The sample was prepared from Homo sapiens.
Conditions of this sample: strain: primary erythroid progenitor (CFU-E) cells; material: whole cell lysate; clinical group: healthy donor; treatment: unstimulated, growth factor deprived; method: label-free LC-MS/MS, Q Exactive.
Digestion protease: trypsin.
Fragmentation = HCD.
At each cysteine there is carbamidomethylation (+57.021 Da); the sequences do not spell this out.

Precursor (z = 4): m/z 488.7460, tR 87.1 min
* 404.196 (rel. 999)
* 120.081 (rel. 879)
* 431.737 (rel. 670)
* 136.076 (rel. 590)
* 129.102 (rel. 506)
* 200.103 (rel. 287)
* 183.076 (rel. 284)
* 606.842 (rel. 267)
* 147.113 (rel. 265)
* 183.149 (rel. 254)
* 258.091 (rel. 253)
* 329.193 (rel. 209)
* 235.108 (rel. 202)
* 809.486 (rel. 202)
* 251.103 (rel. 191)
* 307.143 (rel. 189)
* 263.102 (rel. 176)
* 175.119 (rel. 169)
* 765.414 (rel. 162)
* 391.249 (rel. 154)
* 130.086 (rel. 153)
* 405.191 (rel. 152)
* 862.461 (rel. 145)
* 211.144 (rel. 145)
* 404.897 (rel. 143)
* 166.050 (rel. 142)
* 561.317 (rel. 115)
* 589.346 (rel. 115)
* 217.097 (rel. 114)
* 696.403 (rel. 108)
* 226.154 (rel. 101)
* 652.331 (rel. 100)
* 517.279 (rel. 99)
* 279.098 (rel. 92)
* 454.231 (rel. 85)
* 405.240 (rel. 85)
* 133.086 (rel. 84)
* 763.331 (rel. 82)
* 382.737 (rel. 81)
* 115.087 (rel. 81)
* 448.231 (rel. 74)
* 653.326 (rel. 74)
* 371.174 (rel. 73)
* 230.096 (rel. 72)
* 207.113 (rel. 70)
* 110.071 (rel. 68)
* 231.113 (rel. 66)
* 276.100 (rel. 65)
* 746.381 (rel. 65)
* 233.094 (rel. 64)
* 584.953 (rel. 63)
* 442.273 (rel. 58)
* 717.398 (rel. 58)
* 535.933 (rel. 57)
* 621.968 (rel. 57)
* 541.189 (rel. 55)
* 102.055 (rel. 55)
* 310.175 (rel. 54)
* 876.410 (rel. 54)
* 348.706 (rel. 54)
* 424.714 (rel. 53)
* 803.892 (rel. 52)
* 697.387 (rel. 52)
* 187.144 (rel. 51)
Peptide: AQFDYDPKKDNLIPCK, probability 90%
Mods: only the fixed ones
Error: +2.0 ppm
Explained intensity: 61%
Source protein: 55 kDa erythrocyte membrane protein (MPP1, Q00013)
Taxon: Homo sapiens
Measured neutral mass: 1950.955 Da
Order taken from the database: A1-Q2, D4-D6, P7-L12
What each peak is: 404.196 y3 | 120.081 imm F | 136.076 imm Y | 129.102 y1-H2O | 200.103 b2 | 183.076 b2-NH3 | 606.842 y10(2+) | 147.113 y1 | 183.149 int IP-CO | 258.091 int PC | 235.108 int FD-CO | 251.103 int DY-CO | 307.143 y2 | 263.102 int FD | 130.086 y1-NH3 | 211.144 int IP | 404.897 y10(3+) | 696.403 int PKKDNL | 226.154 int PK | 517.279 y4 | 279.098 int DY | 371.174 int IPC | 230.096 int PC-CO | 584.953 y14(3+) | 535.933 y13(3+) | 541.189 int FDYD